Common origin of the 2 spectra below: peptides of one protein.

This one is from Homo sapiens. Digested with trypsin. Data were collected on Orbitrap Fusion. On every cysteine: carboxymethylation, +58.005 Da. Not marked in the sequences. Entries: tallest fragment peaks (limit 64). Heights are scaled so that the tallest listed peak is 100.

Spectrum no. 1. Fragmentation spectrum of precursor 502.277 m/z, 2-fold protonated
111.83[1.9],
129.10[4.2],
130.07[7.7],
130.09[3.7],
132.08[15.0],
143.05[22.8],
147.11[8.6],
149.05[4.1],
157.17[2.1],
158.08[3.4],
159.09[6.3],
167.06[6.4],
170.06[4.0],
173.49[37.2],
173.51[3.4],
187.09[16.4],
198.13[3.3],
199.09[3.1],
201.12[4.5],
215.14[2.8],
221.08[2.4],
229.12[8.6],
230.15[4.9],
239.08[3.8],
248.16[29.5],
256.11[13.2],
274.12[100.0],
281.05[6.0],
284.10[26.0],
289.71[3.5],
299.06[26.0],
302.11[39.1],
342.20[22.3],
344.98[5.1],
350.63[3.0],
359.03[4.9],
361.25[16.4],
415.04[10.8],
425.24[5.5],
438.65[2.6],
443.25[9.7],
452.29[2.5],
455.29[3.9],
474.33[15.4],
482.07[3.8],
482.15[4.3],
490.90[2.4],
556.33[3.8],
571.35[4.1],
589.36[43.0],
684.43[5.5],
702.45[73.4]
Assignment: DWIDILTK
Conf.: 99%
Other contenders: none
Fragment matches:
* 274.12 = a2
* 702.45 = y6
* 589.36 = y5
* 302.11 = b2
* 248.16 = y2
* 284.10 = b2-H2O
* 342.20 = int. IDI
* 361.25 = y3
* 474.33 = y4
* 443.25 = int. DILT
* 229.12 = int. ID
* 147.11 = y1
* 159.09 = imm W
* 684.43 = y6-H2O
* 230.15 = y2-H2O
* 201.12 = int. ID-CO
* 129.10 = y1-H2O
* 571.35 = y5-H2O
* 455.29 = int. IDIL
* 130.09 = y1-NH3
* 215.14 = int. LT

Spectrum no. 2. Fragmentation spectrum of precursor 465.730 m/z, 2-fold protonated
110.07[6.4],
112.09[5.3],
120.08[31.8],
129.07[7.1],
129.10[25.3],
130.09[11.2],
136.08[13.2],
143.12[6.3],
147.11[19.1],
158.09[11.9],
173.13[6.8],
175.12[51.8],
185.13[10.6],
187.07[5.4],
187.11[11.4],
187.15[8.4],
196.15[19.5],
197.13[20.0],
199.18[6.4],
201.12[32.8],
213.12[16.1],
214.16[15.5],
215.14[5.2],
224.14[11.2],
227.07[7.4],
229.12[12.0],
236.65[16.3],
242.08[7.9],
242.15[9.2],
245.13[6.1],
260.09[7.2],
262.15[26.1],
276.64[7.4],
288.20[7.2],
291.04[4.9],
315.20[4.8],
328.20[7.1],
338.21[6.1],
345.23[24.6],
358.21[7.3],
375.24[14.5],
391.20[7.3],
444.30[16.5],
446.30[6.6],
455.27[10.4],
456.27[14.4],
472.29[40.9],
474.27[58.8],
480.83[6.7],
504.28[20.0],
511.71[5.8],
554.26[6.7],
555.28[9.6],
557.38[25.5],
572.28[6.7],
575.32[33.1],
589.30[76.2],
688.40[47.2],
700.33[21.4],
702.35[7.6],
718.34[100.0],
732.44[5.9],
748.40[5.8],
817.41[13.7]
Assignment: (ac)-AVEDEGLR
Conf.: 99%
Other contenders: none
Fragment matches:
* 718.34 = y6
* 589.30 = y5
* 474.27 = y4
* 175.12 = y1
* 345.23 = y3
* 700.33 = y6-H2O
* 213.12 = b2
* 817.41 = y7
* 158.09 = y1-NH3
* 185.13 = a2
* 288.20 = y2
* 328.20 = y3-NH3
* 572.28 = y5-NH3
* 112.09 = imm R-NH3

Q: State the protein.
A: Ras GTPase-activating protein 3 (RASA3, Q14644).

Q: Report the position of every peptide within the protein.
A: AVEDEGLR (2-9), DWIDILTK (667-674).

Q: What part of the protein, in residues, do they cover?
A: 16 out of 834 residues (2%).